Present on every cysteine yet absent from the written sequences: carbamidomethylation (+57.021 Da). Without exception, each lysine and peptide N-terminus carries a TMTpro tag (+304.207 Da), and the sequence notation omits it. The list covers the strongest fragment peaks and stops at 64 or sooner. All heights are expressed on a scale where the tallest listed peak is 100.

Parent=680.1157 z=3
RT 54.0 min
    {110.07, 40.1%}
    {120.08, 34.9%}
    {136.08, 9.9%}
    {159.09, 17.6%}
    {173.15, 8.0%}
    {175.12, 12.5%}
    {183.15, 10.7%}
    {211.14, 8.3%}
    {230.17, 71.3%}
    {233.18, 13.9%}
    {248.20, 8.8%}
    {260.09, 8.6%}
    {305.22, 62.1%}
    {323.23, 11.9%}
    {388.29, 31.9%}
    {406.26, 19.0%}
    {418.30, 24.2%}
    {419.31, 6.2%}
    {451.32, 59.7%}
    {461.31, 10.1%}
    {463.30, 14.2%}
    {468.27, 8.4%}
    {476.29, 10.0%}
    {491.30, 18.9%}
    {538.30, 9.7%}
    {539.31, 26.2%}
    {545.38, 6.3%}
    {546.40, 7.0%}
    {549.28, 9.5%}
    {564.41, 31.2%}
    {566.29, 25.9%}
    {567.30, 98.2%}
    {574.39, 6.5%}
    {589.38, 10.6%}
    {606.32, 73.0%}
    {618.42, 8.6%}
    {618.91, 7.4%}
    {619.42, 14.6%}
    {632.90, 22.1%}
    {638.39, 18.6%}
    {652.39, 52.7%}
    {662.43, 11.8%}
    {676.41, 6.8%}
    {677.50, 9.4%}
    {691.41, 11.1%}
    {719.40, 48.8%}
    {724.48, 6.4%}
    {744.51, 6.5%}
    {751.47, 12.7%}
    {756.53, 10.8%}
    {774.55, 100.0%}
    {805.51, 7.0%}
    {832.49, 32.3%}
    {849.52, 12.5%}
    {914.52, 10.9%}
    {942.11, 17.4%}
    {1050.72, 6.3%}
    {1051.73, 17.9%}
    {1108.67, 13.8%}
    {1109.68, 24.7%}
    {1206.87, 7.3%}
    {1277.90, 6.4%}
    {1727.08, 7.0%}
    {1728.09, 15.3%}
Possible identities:
1. WDLIKPLLK [99%]
Monoisotopic mass: 2037.3172 Da
Precursor mass error: +4.0 ppm
Matched intensity: 38%
Bond coverage: 8 of 8
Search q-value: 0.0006
From protein: Kalirin (Kalrn, A2CG49)
Protein positions: 87-95
Neutral mass: 2037.325 Da
Order not shown by the fragments: none
Marked peaks:
159.09 → immonium W
305.22 → intact tag
451.32 → y1
463.30 → a1
491.30 → b1
546.40 → y2-H2O
564.41 → y2
606.32 → b2
632.90 → b5^2+
677.50 → y3
691.41 → a3
719.40 → b3
756.53 → y4-H2O
774.55 → y4
832.49 → b4

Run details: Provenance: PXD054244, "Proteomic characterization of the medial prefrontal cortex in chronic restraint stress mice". Source organism: Mus musculus. Sample conditions: material: medial prefrontal cortex. Digestion: trypsin. The instrument in this experiment was Orbitrap Fusion Lumos.